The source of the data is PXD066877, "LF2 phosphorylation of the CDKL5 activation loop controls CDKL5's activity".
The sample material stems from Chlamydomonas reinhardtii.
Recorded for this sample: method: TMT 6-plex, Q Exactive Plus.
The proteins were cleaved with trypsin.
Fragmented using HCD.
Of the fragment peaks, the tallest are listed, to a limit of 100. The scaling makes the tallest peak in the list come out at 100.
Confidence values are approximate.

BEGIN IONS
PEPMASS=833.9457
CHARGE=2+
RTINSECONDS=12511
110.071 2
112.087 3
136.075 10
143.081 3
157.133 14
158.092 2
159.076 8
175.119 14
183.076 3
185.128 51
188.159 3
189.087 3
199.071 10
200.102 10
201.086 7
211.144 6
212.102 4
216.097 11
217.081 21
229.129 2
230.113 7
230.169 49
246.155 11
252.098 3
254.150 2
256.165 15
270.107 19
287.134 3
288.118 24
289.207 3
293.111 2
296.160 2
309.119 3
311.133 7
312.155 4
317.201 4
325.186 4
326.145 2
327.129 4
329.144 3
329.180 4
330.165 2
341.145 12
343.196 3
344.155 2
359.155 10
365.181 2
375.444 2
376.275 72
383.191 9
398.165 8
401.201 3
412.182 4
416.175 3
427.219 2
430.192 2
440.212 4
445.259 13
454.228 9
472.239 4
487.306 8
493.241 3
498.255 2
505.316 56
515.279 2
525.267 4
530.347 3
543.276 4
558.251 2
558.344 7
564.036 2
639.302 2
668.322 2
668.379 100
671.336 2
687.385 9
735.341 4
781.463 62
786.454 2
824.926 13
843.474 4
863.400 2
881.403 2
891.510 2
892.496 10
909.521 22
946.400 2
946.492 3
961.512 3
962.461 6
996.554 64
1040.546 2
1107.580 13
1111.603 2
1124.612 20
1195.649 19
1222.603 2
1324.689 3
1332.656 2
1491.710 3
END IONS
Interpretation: LAASEAQSQLYEK(tmt) (firm, 99%)
PTMs: a TMT 6/10/11-plex tag on K13
Bonds covered: 11 of 12
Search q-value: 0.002
Species: Chlamydomonas reinhardtii
Order taken from the database: L1-A2
Peak identities: 136.075 is Imm-Y; 143.081 is internal AA; 157.133 is a2; 159.076 is internal AS; 183.076 is internal EA-H2O; 185.128 is b2; 189.087 is internal SE-CO; 199.071 is internal SE-H2O; 200.102 is internal AQ; 201.086 is internal EA; 212.102 is internal AAS-H2O; 216.097 is internal QS; 217.081 is internal SE; 230.113 is internal AAS; 230.169 is intact tag; 256.165 is b3; 270.107 is internal ASE-H2O; 287.134 is internal AQS; 288.118 is internal ASE; 293.111 is internal YE; 311.133 is internal EAQ-H2O; 325.186 is b4-H2O; 326.145 is internal QSQ-H2O; 329.144 is internal EAQ; 329.180 is internal SQL; 343.196 is b4; 344.155 is internal QSQ; 359.155 is internal AASE; 376.275 is y1; 416.175 is internal SEAQ; 454.228 is b5-H2O; 472.239 is b5; 487.306 is y2-H2O; 505.316 is y2; 515.279 is a6; 525.267 is b6-H2O; 543.276 is b6; 668.379 is y3; 671.336 is b7; 781.463 is y4; 891.510 is y5-H2O; 892.496 is y5-NH3; 909.521 is y5; 996.554 is y6; 1107.580 is y7-NH3; 1124.612 is y7; 1195.649 is y8; 1324.689 is y9